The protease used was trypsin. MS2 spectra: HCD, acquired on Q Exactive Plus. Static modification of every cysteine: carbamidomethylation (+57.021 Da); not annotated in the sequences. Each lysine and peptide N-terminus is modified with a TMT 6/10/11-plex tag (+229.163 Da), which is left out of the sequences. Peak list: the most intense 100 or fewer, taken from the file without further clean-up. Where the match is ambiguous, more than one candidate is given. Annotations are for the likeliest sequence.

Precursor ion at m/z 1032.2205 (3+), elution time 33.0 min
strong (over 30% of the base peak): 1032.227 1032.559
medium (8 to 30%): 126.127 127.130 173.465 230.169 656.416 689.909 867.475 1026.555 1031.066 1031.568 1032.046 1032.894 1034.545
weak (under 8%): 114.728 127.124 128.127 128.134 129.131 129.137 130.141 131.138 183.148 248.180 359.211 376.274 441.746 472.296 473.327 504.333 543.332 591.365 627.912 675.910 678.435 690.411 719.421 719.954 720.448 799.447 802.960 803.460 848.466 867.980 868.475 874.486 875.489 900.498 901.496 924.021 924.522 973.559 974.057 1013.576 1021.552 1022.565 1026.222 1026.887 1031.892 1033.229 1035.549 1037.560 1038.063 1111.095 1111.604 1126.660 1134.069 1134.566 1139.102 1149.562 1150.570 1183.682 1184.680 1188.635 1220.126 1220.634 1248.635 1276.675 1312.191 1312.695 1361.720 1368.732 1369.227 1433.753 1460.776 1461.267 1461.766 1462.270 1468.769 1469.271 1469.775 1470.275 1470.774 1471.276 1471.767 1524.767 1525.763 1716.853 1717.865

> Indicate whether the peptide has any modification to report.
Yes. Reportable: dioxidation on W5.

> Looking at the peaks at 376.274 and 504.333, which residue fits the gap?
The interval measures 128.059 and matches glutamine (Q), residue mass 128.059.

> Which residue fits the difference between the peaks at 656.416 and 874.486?
The match is tryptophan (W) with dioxidation: gap 218.070, residue mass 218.069.

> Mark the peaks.
m/z 1032.56: p+++ M+1
m/z 1032.23: p+++
m/z 1032.89: p+++ M+2
m/z 689.91: b7++
m/z 230.17: cleaved tag
m/z 1026.56: p-H2O+++ M+1
m/z 1034.55: y6+
m/z 126.13: reporter
m/z 867.48: b10++
m/z 127.13: reporter
m/z 656.42: b4+
m/z 690.41: b7++ M+1
m/z 127.12: reporter
m/z 128.13: reporter
m/z 131.14: reporter
m/z 1026.89: p-H2O+++ M+2
m/z 874.49: b5+
m/z 129.14: reporter
m/z 130.14: reporter
m/z 376.27: y1+
m/z 129.13: reporter
m/z 543.33: b3+
m/z 128.13: reporter
m/z 359.21: b1+
m/z 1111.10: y14++
m/z 591.37: y3+
m/z 1026.22: p-H2O+++
m/z 1149.56: y7+
m/z 867.98: b10++ M+1
m/z 924.02: b11++
m/z 472.30: b2+
m/z 719.42: y4+
m/z 1111.60: y14++ M+1
m/z 1033.23: p+++ M+3
m/z 1716.85: y12+
m/z 1035.55: y6+ M+1
m/z 848.47: y5+
m/z 802.96: b9++
m/z 973.56: b12++
m/z 1022.57: b13-NH3++
m/z 1220.13: y15++
m/z 974.06: b12++ M+1
m/z 1188.64: b15++
m/z 1150.57: y7+ M+1
m/z 1220.63: y15++ M+1
m/z 504.33: y2+
m/z 924.52: b11++ M+1
m/z 1038.06: y13++ M+1
m/z 1248.64: y8+
m/z 1368.73: y18++
m/z 1312.70: y17++ M+1
m/z 1037.56: y13++
m/z 803.46: b9++ M+1
m/z 1717.87: y12+ M+1
m/z 1312.19: y17++
m/z 875.49: b5+ M+1
m/z 1361.72: y9+
m/z 1276.68: y16++
m/z 868.48: b10++ M+2
m/z 1369.23: y18++ M+1

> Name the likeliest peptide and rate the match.
EIALW(diox)FKPEELVDWEQSQK, 0.90

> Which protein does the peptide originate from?
Nucleoside diphosphate kinase (CTHT_0064950, G0SG41, Chaetomium thermophilum), residues 129 to 147.

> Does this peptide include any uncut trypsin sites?
No missed cleavages.

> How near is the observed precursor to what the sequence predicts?
The expected m/z is 1032.2283, making the error -7.6 ppm.